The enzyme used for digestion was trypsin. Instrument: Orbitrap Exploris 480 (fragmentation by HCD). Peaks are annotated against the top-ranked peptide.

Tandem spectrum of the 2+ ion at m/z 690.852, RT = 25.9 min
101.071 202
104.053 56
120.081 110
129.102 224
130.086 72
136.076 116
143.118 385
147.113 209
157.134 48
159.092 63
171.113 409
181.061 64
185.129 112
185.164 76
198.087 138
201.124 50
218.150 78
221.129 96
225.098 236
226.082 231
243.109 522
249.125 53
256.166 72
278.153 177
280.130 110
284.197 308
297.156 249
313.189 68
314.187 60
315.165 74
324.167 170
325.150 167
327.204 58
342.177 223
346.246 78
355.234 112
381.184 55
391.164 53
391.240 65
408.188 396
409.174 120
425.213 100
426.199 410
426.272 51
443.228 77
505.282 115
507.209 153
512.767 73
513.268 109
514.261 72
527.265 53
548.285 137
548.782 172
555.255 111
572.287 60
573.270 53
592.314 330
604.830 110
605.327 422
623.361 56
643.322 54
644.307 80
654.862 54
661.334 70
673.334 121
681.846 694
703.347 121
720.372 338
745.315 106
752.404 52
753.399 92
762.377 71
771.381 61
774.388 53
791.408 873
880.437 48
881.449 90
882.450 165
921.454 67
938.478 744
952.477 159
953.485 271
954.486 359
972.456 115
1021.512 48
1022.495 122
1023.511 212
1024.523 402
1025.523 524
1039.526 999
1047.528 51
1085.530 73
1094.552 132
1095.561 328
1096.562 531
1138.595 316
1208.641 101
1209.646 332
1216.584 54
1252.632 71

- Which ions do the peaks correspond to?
  m/z 1039.526: y9
m/z 791.408: y7
m/z 938.478: y8
m/z 681.846: prec-H2O^2
m/z 243.109: b2
m/z 426.199: b4-NH3
m/z 720.372: y6
m/z 592.314: y5
m/z 1138.595: y10
m/z 297.156: NVT-H2O internal
m/z 225.098: b2-H2O
m/z 226.082: b2-NH3
m/z 129.102: y1-H2O
m/z 342.177: b3
m/z 147.113: y1
m/z 101.071: a1
m/z 278.153: y2
m/z 324.167: b3-H2O
m/z 325.150: b3-NH3
m/z 1022.495: y9-NH3
m/z 703.347: y6-NH3
m/z 505.282: y4
m/z 972.456: b9-H2O
m/z 120.081: immonium F
m/z 425.213: b4-H2O
m/z 221.129: TF-CO internal
m/z 644.307: b6-NH3
m/z 443.228: b4
m/z 315.165: NVT internal
m/z 1085.530: b10-H2O
m/z 130.086: y1-NH3
m/z 1252.632: y11
m/z 661.334: b6
m/z 921.454: y8-NH3
m/z 391.240: y3
m/z 771.381: b7-H2O
m/z 314.187: a3
m/z 572.287: b5-H2O
m/z 104.053: immonium M
m/z 1216.584: b11-H2O
m/z 643.322: b6-H2O
m/z 573.270: b5-NH3
m/z 249.125: TF internal
m/z 774.388: y7-NH3
m/z 201.124: VT internal
m/z 1021.512: y9-H2O

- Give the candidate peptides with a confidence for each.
  #1 QNVTFAQSNLMK [99%]

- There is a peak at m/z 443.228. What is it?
  The peak at m/z 443.228 is assigned to b4, which represents the first 4 residues (QNVT), charge 1+.

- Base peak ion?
  m/z 1039.526: y9, the last 9 residues (TFAQSNLMK), charge 1+.